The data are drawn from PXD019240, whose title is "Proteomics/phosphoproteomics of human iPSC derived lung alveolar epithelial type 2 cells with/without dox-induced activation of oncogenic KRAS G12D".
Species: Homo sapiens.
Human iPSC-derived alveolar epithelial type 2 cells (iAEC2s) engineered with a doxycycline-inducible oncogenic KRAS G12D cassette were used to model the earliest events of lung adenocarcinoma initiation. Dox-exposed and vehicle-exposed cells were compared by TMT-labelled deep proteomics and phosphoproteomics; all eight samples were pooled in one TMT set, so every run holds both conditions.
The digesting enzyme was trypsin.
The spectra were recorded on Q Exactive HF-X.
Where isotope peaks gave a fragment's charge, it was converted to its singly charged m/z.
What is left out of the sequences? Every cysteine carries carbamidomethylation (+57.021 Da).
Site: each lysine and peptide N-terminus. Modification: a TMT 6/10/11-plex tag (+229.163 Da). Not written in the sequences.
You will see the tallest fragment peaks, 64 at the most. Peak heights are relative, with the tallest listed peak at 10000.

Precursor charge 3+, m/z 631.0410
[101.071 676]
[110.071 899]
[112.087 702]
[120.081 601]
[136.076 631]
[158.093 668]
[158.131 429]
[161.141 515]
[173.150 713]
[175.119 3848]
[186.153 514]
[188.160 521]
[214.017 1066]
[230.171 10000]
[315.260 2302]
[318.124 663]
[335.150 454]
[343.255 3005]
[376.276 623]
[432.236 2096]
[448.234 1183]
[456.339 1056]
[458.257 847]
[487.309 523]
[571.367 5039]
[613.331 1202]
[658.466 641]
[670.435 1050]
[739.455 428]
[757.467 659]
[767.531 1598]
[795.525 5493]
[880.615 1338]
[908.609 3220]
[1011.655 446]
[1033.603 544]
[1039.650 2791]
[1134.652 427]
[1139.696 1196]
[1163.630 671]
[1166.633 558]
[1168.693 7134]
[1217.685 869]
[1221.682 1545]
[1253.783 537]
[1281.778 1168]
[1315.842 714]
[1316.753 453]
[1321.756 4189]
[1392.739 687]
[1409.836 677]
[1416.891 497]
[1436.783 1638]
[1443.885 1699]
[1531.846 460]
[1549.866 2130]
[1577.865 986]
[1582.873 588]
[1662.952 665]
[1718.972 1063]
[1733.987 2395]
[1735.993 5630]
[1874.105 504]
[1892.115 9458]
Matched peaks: 175.119 (y(1) +R), 335.150 (y(2) +C), 448.234 (y(3) +L), 1033.603 (y(6) +VKE), 1134.652 (y(7) +T), 1221.682 (y(8) +S), 343.255 (b(1) +I), 456.339 (b(2) +I), 571.367 (b(3) +D), 670.435 (b(4) +V), 757.467 (b(5) +S), 1443.885 (b(9)), 158.093 (y(1)-NH3), 318.124 (y(2)-NH3), 1531.846 (y(11)-NH3), 739.455 (b(5)-H2O), 315.260 (a(1)), 112.087 (imm(R-NH3)), 230.171 (tag ion)
Top candidate: IIDVSTVKELCR
Certainty: almost certain
Mods: only the fixed ones
Monoisotopic mass: 1890.1014 Da
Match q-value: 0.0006
Protein match: Oligoribonuclease, mitochondrial (REXO2, Q9Y3B8)
Measured neutral mass: 1890.101 Da
Residues the ladder does not order: V7-E9